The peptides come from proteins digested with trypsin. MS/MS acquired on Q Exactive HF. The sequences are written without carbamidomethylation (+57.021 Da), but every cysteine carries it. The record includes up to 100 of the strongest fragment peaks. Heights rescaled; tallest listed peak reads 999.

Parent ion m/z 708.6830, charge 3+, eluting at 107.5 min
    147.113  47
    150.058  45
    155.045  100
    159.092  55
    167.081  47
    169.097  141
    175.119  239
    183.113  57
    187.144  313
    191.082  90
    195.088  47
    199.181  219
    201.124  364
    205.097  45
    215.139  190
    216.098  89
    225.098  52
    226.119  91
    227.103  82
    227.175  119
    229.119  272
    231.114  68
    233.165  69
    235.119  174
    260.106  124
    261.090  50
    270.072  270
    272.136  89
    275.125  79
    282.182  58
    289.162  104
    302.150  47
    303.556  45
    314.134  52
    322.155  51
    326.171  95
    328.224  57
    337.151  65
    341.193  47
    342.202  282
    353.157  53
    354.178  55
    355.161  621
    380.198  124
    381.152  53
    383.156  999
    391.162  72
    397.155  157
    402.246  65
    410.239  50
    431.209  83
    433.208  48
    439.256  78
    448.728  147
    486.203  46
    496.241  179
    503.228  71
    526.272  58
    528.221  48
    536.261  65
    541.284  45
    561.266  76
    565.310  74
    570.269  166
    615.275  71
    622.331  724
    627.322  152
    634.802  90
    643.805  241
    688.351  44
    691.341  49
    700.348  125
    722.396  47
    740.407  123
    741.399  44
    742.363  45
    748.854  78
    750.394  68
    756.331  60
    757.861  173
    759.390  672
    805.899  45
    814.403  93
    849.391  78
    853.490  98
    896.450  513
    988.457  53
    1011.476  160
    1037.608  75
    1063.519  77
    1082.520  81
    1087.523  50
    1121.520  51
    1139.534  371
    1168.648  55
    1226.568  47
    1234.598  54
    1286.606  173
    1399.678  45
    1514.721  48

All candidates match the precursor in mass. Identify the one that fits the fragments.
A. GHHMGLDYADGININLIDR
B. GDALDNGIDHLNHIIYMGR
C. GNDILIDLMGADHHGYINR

Answer: C, GNDILIDLMGADHHGYINR. b and y ion matches: 2 for A, 5 for B and 13 for C.

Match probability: 99%
Labelled peaks:
155.045: b2-17
175.119: y1
195.088: internal-HG
199.181: internal-IL-28
201.124: internal-DI-28
227.175: internal-IL
229.119: internal-DI
260.106: internal-MGA
270.072: b3-17
272.136: y2-17
275.125: internal-HH
289.162: y2
342.202: internal-DIL
380.198: y6(2+)
381.152: internal-GADH
383.156: b4-17
402.246: y3
448.728: y7(2+)
496.241: b5-17
561.266: y10-18(2+)
565.310: y4
570.269: y10(2+)
622.331: y5
742.363: y6-17
759.390: y6
896.450: y7
1011.476: y8
1082.520: y9
1121.520: y10-18
1139.534: y10
Probable co-eluting peptide: YWASLGDVFVNDAFGTAHR (3+, m/z 709.34): y5 541.284, y6 688.351, y9 988.457, y10 1087.523, y11 1234.598